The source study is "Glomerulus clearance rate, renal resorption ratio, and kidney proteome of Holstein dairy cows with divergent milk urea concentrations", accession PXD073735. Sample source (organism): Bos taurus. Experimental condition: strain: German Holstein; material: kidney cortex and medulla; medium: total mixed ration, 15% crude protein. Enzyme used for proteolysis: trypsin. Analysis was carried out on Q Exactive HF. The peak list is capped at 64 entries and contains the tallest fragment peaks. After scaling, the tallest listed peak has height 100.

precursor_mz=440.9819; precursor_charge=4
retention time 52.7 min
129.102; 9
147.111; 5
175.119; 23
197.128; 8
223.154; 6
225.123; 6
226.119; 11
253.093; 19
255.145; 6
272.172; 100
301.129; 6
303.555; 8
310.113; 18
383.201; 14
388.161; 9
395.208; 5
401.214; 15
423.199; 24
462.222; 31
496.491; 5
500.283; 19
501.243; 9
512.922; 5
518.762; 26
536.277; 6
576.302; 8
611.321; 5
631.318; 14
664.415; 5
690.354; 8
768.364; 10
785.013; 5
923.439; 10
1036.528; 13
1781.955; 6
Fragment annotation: y1 at 175.119, PQ internal at 226.119, b2 at 253.093, y2-NH3 at 255.145, y2 at 272.172, YH internal at 301.129, b3 at 310.113, y3-H2O at 383.201, SYH internal at 388.161, y3 at 401.214, b4 at 423.199, b8 2+ at 462.222, y4 at 500.283, LSYH internal at 501.243, b9 2+ at 518.762, b5 at 536.277, y5-NH3 at 611.321, b11 2+ at 631.318, b7-H2O at 768.364, b8 at 923.439, b9 at 1036.528
Call: DHGLLSYHIPQVEPR, firm, 99%
Molecular formula: C79H121N23O23
Explained intensity: 82%
Bonds covered: 10 of 14
Protein: Small ribosomal subunit protein mS40 (MRPS18B, P82918)
Taxon: Bos taurus